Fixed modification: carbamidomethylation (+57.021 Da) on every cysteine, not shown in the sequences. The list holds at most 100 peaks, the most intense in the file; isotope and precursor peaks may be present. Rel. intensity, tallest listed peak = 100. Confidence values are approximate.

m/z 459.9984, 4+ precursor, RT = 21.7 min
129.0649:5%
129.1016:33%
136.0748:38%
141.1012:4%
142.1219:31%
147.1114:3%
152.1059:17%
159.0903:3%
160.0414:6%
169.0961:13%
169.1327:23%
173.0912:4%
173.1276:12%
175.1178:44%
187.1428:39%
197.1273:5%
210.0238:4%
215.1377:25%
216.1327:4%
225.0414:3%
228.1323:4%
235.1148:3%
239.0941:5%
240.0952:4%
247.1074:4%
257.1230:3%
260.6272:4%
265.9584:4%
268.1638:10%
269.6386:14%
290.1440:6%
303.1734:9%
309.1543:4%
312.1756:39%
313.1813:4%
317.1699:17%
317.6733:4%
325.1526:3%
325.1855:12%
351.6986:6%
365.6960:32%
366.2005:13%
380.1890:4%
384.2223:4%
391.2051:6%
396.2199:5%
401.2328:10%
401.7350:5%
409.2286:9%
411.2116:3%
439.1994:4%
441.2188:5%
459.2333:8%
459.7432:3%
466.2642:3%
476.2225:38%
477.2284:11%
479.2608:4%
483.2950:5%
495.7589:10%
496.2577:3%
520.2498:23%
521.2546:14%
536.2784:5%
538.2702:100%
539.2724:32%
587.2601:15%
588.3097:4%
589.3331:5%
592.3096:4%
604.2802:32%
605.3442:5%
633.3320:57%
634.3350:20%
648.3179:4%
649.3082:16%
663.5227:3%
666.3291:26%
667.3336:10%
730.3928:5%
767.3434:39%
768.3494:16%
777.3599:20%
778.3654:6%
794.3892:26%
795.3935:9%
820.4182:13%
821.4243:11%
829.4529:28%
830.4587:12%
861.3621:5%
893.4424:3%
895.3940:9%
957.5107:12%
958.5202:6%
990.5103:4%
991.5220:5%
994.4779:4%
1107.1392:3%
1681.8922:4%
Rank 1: LTPGVHELPVQQPEHR (confident)
Mods: none
Error: +0.1 ppm
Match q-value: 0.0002
Neutral mass: 1835.964 Da
Peak identities:
y1 175.12
a2 187.14
b2-H2O 197.13
b2 215.14
y4²⁺ 269.64
b6²⁺ 303.17
y2 312.18
y2 isotope 313.18
y5-NH3²⁺ 325.15
int. PVQ 325.19
int. HEL 380.19
int. PGVH 391.21
y3 441.22
int. VHEL 479.26
y8²⁺ 495.76
y8²⁺ isotope 496.26
int. PGVHE 520.25
int. PGVHE isotope 521.25
y4 538.27
y4 isotope 539.27
b6 605.34
int. PGVHEL 633.33
int. PGVHEL isotope 634.34
y5-H2O 648.32
y5-NH3 649.31
y5 666.33
y5 isotope 667.33
y6-NH3 777.36
y6-NH3 isotope 778.37
y6 794.39
y6 isotope 795.39
b8-H2O 829.45
b8-H2O isotope 830.46
y7 893.44
y8 990.51
y8 isotope 991.52
Likely co-fragmented peptide: SKPAVQYQWDR [z=3] - b2 216.13, y2 290.14, b4 384.22, y3 476.22, y4 604.28, y5 767.34

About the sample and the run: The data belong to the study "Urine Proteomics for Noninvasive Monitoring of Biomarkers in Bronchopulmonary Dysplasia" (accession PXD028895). The biological material was derived from Homo sapiens. Sample details: material: urine; time: within 72 hours of birth; extract: MStern Blotting tryptic digest. Digest: trypsin. Spectra were acquired by HCD fragmentation; the instrument was Q Exactive.